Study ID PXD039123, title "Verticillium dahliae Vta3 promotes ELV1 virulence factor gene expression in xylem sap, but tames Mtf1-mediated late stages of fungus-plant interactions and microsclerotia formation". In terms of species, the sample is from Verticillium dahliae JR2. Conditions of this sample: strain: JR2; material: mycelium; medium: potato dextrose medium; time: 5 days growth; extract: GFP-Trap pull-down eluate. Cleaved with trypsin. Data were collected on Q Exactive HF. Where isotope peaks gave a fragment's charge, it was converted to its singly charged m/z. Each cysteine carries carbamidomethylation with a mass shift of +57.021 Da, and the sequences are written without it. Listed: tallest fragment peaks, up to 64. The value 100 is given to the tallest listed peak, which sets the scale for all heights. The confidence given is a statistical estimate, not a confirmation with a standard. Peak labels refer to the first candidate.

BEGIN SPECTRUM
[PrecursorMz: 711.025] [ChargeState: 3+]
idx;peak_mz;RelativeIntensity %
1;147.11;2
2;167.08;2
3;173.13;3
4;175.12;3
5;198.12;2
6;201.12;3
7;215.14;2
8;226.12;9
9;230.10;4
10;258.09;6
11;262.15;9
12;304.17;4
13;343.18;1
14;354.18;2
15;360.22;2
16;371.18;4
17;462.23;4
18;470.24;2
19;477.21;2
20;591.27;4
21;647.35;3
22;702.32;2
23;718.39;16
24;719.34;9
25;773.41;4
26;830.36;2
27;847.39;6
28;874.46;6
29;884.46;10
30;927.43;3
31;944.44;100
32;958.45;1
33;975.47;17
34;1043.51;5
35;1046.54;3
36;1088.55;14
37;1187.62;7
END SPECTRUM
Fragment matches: 175.12 = y1, 198.12 = PQ-CO internal, 226.12 = PQ internal, 230.10 = PC-CO internal, 258.09 = PC internal, 262.15 = y2, 354.18 = PQQ internal, 371.18 = PCI internal, 462.23 = y4, 470.24 = PCIV internal, 591.27 = y5, 647.35 = b6, 718.39 = b7, 719.34 = y6, 830.36 = y7-NH3, 847.39 = y7, 927.43 = y8-NH3, 944.44 = y8, 958.45 = b9-NH3, 975.47 = b9, 1043.51 = y9, 1088.55 = b10, 1187.62 = b11
First choice: KLGANYAPCIVPQQEAESR (secure, 99%)
PTMs: only the fixed ones | Molecular formula: C91H147N27O30S | Explained intensity: 84% | Backbone bonds with an ion: 11 of 18 | Protein: Branched-chain-amino-acid aminotransferase (BJF96_g2961, A0A2J8DJJ2) | Residues: 245-263 | Taxon: Verticillium dahliae | Precursor neutral mass: 2130.053 Da